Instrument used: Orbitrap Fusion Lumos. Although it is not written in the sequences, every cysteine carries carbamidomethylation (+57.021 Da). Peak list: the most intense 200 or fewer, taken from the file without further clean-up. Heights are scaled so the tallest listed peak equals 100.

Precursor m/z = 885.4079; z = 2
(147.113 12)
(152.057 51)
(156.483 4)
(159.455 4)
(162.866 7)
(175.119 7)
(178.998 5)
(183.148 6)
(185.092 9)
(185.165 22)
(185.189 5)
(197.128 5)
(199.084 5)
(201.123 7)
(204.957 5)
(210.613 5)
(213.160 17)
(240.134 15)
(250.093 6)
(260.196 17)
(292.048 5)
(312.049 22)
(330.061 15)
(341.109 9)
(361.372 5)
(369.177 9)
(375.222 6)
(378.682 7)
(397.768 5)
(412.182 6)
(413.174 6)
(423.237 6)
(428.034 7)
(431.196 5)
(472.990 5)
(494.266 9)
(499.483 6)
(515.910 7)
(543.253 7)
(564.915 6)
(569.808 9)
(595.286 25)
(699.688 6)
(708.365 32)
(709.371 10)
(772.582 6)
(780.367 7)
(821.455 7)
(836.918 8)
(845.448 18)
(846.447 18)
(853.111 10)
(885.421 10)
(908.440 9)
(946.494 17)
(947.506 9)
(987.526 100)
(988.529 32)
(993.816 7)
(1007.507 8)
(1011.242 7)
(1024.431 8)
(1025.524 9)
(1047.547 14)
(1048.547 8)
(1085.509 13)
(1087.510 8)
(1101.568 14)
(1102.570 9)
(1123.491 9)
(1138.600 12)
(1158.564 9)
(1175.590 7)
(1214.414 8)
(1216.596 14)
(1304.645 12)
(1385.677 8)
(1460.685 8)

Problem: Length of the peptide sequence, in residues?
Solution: 15 residues in total.

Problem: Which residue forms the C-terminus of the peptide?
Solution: The residue is arginine (R).

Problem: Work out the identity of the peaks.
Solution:
y1 +R: 175.119
y3 +FT: 423.237
y5 +GD: 595.286
y6 +L: 708.365
y7 +I: 821.455
y9 +PS[Phospho]: 1085.509
y9^2: 543.253
b2 +IV: 213.160
y9-H3PO4: 987.526
y9-H3PO4^2: 494.266
y10-H3PO4: 1101.568
y11-H3PO4: 1216.596
a2: 185.165
p^2: 885.421
y6+i: 709.371
y9-H3PO4+i: 988.529
y10-H3PO4+i: 1102.570

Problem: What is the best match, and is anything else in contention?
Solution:
- IVENDNPS[Phospho]ILGDFTR - 99%

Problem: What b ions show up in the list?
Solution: b2.